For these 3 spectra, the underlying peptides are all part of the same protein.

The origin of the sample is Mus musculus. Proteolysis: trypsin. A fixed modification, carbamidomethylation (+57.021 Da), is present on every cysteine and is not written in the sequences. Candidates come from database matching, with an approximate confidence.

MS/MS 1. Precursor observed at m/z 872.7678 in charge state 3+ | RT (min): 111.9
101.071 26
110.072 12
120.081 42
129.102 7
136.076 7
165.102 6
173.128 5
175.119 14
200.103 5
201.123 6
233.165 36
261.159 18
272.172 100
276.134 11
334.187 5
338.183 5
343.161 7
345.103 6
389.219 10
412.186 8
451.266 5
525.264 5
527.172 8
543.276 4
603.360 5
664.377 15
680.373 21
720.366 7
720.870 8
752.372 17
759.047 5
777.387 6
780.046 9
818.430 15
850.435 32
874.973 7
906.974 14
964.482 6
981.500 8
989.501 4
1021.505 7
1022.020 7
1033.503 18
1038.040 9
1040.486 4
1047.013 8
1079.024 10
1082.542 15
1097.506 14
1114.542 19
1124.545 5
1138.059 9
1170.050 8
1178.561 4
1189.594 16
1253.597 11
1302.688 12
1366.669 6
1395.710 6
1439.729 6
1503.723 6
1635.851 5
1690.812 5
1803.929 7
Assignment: LFQADNDLPVHLK[+27.9949]GGGM[+15.9949]DNVLYR, 0.90
Peak assignments:
ion	m/z
imm(Q)	101.071
imm(H)	110.072
imm(F)	120.081
imm(Y)	136.076
y1	175.119
QA internal	200.103
a2	233.165
b2	261.159
FQ internal	276.134
PVH internal	334.187
y2	338.183
NDL internal	343.161
DND internal	345.103
b3	389.219
y3	451.266
PVHLK[+27.9949] internal	603.360
y5	664.377
y13(2+)	752.372
y15-CH4SO(2+)	818.430
y15(2+)	850.435
y16-CH4SO(2+)	874.973
y16(2+)	906.974
y17(2+)	964.482
y18(2+)	1021.505
y10-CH4SO	1033.503
y9	1040.486
y19(2+)	1079.024
y20-CH4SO(2+)	1082.542
y10	1097.506
y20(2+)	1114.542
y21-NH3(2+)	1170.050
y21(2+)	1178.561
y11-CH4SO	1189.594
y11	1253.597
y12-CH4SO	1302.688
y12	1366.669
y13	1503.723
y15-CH4SO	1635.851

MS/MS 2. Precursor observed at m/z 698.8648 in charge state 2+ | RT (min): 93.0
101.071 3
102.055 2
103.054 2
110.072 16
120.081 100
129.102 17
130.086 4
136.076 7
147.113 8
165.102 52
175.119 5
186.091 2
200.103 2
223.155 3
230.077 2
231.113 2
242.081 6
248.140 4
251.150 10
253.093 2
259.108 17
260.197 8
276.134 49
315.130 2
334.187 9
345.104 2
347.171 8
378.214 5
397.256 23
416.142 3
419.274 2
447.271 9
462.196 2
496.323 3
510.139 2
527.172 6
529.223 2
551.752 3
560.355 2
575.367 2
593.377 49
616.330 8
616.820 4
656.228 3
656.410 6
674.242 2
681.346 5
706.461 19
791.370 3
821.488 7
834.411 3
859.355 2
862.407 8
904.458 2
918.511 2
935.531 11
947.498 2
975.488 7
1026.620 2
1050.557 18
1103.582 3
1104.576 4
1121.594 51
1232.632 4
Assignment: FQADNDLPVHLK, 0.99
Peak assignments:
ion	m/z
imm(Q)	101.071
imm(H)	110.072
imm(F)	120.081
y1-H2O	129.102
y1-NH3	130.086
y1	147.113
QA internal	200.103
HL-CO internal	223.155
DN internal	230.077
a2	248.140
HL internal	251.150
b2-NH3	259.108
y2	260.197
b2	276.134
QAD internal	315.130
PVH internal	334.187
DND internal	345.104
b3	347.171
y3	397.256
ADND internal	416.142
LPVH internal	447.271
b4	462.196
y4	496.323
y5	593.377
y11-H2O(2+)	616.330
y11-NH3(2+)	616.820
b6-NH3	674.242
y6	706.461
y7	821.488
y8-NH3	918.511
y8	935.531
y9	1050.557
y10-H2O	1103.582
y10-NH3	1104.576
y10	1121.594
y11-NH3	1232.632

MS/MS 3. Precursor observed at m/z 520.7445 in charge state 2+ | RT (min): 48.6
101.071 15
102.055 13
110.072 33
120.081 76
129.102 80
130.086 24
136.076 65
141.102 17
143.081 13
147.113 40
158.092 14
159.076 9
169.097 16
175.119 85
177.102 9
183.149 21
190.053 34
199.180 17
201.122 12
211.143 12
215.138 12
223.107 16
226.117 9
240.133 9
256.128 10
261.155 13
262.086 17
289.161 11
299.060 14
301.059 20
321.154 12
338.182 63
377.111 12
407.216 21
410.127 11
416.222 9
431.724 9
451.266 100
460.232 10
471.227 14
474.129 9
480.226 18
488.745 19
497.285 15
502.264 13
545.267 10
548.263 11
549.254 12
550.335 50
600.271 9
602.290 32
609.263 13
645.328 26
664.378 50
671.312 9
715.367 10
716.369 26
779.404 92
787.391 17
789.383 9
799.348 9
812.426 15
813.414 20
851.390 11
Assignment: GGM[+15.9949]DNVLYR, 0.99
Peak assignments:
ion	m/z
imm(Y)	136.076
y1-NH3	158.092
y1	175.119
b3	262.086
y2-NH3	321.154
y2	338.182
b4	377.111
y3	451.266
b5-NH3	474.129
p-CH4SO(2+)	488.745
y4	550.335
y5	664.378
y6	779.404

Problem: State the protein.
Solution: Cytochrome c oxidase subunit 7A1, mitochondrial (Cox7a1, P56392).

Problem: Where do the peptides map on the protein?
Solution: LFQADNDLPVHLKGGGMDNVLYR (32-54), FQADNDLPVHLK (33-44), GGMDNVLYR (46-54).

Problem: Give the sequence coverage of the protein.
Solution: 23 of 80 residues (29%).